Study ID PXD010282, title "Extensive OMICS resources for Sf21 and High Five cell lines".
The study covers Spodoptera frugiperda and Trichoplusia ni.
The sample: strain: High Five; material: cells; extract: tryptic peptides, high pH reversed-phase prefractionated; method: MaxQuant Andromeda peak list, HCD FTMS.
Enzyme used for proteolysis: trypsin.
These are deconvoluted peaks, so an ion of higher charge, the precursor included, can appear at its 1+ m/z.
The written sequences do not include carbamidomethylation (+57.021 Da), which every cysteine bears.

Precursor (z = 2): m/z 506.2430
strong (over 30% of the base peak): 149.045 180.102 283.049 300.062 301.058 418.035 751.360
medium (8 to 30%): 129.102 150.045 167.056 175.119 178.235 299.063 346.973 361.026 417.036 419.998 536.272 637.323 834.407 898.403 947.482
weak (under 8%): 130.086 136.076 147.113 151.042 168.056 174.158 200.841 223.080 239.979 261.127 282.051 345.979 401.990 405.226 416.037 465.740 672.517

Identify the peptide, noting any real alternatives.
LM[Oxidation]NTMVMR (confidence 0.99)

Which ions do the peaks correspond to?
751.360 [y6] | 175.119 [y1] | 898.403 [y7] | 536.272 [y4] | 637.323 [y5] | 261.127 [b2] | 405.226 [y3]

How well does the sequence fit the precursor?
With a calculated m/z of 506.2428, the error comes to +0.3 ppm.